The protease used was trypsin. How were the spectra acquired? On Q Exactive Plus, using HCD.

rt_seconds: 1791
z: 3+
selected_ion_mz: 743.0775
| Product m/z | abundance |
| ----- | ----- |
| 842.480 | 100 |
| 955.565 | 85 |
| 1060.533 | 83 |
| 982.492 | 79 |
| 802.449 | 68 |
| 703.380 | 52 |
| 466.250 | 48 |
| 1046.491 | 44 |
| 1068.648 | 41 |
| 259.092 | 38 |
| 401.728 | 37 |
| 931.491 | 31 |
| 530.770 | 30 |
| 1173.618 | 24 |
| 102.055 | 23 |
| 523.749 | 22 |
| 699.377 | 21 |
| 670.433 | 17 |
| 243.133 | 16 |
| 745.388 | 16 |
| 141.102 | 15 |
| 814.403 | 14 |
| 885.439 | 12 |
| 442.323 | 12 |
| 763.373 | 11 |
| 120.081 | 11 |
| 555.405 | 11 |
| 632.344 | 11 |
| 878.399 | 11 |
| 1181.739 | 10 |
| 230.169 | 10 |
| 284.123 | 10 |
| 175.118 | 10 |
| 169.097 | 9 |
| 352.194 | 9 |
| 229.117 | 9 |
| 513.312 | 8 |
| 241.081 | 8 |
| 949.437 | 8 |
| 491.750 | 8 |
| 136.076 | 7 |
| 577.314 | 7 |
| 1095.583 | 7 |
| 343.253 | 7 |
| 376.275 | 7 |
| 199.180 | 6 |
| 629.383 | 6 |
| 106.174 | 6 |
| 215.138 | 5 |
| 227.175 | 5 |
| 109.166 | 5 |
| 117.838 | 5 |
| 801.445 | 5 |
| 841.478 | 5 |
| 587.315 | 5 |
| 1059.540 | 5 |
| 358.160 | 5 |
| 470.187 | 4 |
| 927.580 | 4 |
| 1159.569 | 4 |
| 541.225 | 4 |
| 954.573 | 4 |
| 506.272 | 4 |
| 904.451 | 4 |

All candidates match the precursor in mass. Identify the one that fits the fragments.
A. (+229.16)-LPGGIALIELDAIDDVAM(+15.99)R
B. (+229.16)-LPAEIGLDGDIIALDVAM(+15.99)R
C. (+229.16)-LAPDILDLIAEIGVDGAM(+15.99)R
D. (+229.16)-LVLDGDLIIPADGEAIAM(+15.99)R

Answer: D, (+229.16)-LVLDGDLIIPADGEAIAM(+15.99)R.

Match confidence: 0.99
Fragment matches:
* 102.055 = imm E
* 175.118 = y1
* 230.169 = cleaved tag
* 284.123 = internal PAD
* 343.253 = b1
* 442.323 = b2
* 470.187 = internal PADGE
* 491.750 = y10-CH4SO++
* 506.272 = y4
* 513.312 = y5-CH4SO
* 523.749 = y10++
* 541.225 = internal PADGEA
* 555.405 = b3
* 577.314 = y5
* 670.433 = b4
* 699.377 = y7-CH4SO
* 763.373 = y7
* 814.403 = y8-CH4SO
* 842.480 = b6
* 878.399 = y8
* 885.439 = y9-CH4SO
* 949.437 = y9
* 955.565 = b7
* 982.492 = y10-CH4SO
* 1046.491 = y10
* 1068.648 = b8
* 1095.583 = y11-CH4SO
* 1159.569 = y11
* 1181.739 = b9